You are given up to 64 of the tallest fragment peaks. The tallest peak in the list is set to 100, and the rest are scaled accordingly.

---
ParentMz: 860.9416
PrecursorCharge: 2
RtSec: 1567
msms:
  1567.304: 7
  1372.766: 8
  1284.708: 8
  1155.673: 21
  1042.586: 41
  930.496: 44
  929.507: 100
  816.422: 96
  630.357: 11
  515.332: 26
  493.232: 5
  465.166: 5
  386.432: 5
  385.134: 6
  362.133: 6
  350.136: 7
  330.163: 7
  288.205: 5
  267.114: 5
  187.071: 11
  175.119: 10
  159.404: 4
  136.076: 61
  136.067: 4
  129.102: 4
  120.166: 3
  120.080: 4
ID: GEYSELIIGEDNLIR
Chance of being right: 99%
Alternative assignments: nothing close
Formula: C75H121N19O27
Calculated mass: 1719.8679 Da
Error: +0.4 ppm
Share of listed intensity explained: 88%
Protein's organism: Helicobacter pylori
Observed mass: 1719.869 Da
Residues whose order the peaks leave open: G1-E2, G9-E10, N12-L13
Peak identities:
- y8, 929.507
- y7, 816.422
- Y immonium, 136.076
- y8 13C, 930.496
- y9, 1042.586
- y4, 515.332
- y10, 1155.673
- y5, 630.357
- b2, 187.071
- y1, 175.119
- y11, 1284.708
- internal SEL, 330.163
- b3, 350.136
- y2, 288.205
- internal YSEL, 493.232

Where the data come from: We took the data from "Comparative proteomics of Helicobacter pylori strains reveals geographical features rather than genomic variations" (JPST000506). Experimental condition: organism: Helicobacter pylori. Protease used: trypsin.